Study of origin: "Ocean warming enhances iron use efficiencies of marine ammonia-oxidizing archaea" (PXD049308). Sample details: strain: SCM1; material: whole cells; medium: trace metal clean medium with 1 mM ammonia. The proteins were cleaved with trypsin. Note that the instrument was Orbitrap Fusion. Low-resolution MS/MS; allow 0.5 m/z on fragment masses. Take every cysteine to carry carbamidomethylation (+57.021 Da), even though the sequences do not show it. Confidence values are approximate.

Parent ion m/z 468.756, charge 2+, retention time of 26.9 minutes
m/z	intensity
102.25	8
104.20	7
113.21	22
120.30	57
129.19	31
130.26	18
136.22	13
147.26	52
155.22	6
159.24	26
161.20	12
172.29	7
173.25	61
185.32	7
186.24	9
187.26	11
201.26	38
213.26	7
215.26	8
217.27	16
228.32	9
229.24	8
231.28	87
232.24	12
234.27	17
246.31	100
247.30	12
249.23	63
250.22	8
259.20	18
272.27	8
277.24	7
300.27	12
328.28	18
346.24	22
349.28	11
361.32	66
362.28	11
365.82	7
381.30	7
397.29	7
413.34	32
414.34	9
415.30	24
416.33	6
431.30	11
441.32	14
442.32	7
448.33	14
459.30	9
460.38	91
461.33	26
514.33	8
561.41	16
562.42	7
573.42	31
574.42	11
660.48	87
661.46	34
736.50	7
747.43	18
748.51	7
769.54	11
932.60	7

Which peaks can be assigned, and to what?
147.26 (y1), 246.31 (y2), 361.32 (y3), 460.38 (y4), 573.42 (y5), 660.48 (y6), 277.24 (b2), 129.19 (y1-H2O), 228.32 (y2-H2O), 259.20 (b2-H2O), 346.24 (b3-H2O), 459.30 (b4-H2O), 102.25 (a1), 249.23 (a2), 120.30 (Imm-F), 362.28 (y3 M+1), 461.33 (y4 M+1), 574.42 (y5 M+1), 661.46 (y6 M+1)

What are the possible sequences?
EFSLVDVK
Confidence: 99%

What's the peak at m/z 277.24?
Peak m/z 277.24 -> b2: the first 2 residues (EF), charge 1+.

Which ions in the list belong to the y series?
y1, y2, y3, y4, y5 and y6.

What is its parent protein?
Hydroxymethylglutaryl-CoA synthase (Nmar_0828, A9A5L3), residues 442 to 449.